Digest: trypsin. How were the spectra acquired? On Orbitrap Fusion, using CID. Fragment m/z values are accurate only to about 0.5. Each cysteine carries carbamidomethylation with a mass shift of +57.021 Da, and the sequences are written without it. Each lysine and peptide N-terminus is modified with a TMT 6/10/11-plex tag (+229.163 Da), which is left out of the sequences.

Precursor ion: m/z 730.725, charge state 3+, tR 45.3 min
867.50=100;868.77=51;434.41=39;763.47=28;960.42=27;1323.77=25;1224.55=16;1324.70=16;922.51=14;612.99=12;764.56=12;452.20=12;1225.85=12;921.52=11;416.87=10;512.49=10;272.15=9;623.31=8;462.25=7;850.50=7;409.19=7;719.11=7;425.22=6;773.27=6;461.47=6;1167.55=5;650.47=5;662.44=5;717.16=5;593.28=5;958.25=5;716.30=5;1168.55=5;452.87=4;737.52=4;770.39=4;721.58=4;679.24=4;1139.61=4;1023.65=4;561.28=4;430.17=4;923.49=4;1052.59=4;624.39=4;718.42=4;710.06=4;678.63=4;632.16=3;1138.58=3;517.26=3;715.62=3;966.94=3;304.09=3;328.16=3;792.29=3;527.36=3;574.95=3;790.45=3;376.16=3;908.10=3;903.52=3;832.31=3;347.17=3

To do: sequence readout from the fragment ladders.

Precursor m/z 730.725, charge 3+, neutral mass 2189.153 Da.

Take water plus a proton (19.018) as the start and read the y series from the C-terminus:
y2 272.15: +253.13 = a gap that may be P + R (this step gives no order)
y3 409.19: +137.04 = H
y5 623.31: +214.12 = a gap that may be D + V, or L/I + T (this step gives no order)
y6 770.39: +147.08 = F
y7 867.50: +97.11 = P
y(n) 1023.65: +156.15 = a gap that may be R, or G + V (this step gives no order)
y(n) 1138.58: +114.93 = D
MH+ exceeds the last y ion by 1051.58, corresponding to unidentified residues

From the N-terminus, the b series, with one proton (1.007) as its origin:
b(n) 593.28: +592.27 = unidentified residues
b(n) 650.47: +57.19 = G
b(n) 763.47: +113.00 = L/I
b(n) 850.50: +87.03 = S
b(n) 921.52: +71.02 = A
b(n) 1052.59: +131.07 = M
b(n) 1167.55: +114.96 = D
b(n) 1224.55: +57.00 = G
b(n) 1323.77: +99.22 = V

Partial sequence: {592.27}GLSAMDGVPF{214.12}H{253.13}. Mass does not tell L from I, so L stands for either.

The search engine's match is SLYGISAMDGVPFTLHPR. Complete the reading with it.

592.27: (+229.16)-SLY, 592.342 by calculation
214.12: TL, 214.132 by calculation
253.13: PR, 253.154 by calculation
Its calculated mass is 2189.151 Da, and the precursor gives 2189.153.

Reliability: 0.99
Fragment matches: 272.15 (y2), 409.19 (y3), 434.41 (y7++), 512.49 (y9++), 593.28 (b3), 612.99 (b10++), 623.31 (y5), 624.39 (y5 isotope), 650.47 (b4), 763.47 (b5), 764.56 (b5 isotope), 770.39 (y6), 790.45 (y15-H2O++), 850.50 (b6), 867.50 (y7), 903.52 (b7-H2O), 921.52 (b7), 960.42 (b16++), 1023.65 (y9), 1052.59 (b8), 1138.58 (y10), 1167.55 (b9), 1168.55 (b9 isotope), 1224.55 (b10), 1323.77 (b11), 1324.70 (b11 isotope)